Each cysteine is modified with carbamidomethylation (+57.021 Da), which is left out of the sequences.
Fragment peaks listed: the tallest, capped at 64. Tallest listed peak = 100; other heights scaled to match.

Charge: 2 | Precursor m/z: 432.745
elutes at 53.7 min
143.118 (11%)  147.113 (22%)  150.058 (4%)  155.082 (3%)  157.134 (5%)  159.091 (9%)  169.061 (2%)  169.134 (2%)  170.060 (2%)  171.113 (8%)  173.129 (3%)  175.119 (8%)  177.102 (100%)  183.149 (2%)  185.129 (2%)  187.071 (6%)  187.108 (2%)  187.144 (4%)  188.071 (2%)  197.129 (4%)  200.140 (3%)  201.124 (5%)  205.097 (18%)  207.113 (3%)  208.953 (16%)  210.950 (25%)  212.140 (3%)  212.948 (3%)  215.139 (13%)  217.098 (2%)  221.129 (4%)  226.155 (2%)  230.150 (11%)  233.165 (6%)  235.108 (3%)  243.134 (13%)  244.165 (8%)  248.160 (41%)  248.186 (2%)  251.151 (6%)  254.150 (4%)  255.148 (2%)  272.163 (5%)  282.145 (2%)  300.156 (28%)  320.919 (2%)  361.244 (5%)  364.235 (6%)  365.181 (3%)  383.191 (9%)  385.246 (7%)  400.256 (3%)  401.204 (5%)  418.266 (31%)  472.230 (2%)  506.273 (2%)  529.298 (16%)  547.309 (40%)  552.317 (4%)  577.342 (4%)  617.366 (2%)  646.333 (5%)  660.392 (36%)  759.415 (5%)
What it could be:
#1 GFIEGLTK 0.99
Explained intensity: 69%
Cleavages seen: 6 of 7
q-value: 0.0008
From protein: Superoxide dismutase [Cu-Zn] (SOD1, P00443)
Protein positions: 34-41
Organism: Equus caballus
Neutral mass: 863.475 Da
Order not shown by the fragments: G1-F2
Peak annotations: y1+ at 147.113, y2+ at 248.160, y3+ at 361.244, y4+ at 418.266, y5+ at 547.309, y6+ at 660.392, b2+ at 205.097, y2-H2O+ at 230.150, y4-H2O+ at 400.256, y4-NH3++ at 201.124, y5-H2O+ at 529.298, a2+ at 177.102, internal GL-CO at 143.118, internal EG-H2O at 169.061, internal GL at 171.113, internal EG at 187.071, internal LT-CO at 187.144, internal LT-H2O at 197.129, internal LT at 215.139, internal IE at 243.134, internal IEG-H2O at 282.145, internal IEG at 300.156, internal EGLT at 401.204

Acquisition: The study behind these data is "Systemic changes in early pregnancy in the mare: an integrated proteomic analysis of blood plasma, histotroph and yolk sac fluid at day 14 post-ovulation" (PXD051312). This sample is of Equus caballus origin. The protease here was trypsin. The experiment used HCD for fragmentation.